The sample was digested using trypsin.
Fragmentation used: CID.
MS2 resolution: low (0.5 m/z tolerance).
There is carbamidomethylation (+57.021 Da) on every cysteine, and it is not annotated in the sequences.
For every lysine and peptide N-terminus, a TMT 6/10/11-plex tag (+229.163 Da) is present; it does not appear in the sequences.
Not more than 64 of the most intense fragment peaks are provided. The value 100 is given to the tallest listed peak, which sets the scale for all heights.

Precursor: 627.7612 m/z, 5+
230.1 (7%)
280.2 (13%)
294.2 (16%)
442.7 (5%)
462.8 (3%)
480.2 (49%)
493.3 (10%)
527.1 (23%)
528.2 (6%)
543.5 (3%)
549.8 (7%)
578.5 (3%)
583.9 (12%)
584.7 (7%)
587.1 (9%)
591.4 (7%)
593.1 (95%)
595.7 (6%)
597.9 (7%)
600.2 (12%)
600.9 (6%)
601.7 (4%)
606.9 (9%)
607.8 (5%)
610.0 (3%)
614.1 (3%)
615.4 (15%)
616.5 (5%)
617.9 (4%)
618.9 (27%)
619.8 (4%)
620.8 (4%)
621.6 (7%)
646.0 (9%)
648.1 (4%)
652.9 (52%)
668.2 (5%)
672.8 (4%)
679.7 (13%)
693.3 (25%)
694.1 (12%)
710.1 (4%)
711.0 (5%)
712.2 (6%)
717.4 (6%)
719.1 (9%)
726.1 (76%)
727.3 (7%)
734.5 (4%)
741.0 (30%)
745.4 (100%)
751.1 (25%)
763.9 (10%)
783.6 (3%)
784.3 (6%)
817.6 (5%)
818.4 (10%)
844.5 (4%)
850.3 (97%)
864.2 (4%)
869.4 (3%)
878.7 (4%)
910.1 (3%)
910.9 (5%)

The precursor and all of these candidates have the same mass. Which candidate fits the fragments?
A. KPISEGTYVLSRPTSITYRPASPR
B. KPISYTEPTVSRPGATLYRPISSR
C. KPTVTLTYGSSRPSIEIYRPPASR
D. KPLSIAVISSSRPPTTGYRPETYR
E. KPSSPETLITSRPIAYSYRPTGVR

Best fit: C

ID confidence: very high, 98%
Fragment annotation: b1 2+ = 294.2, y8 2+ = 480.2, b5 2+ = 493.3, y5 = 527.1, y5 M+1 = 528.2, y18 3+ = 679.7, y12 2+ = 693.3, b16 3+ = 726.1, y20 3+ = 751.1, b17 3+ = 763.9, b18 3+ = 818.4, y23 3+ = 850.3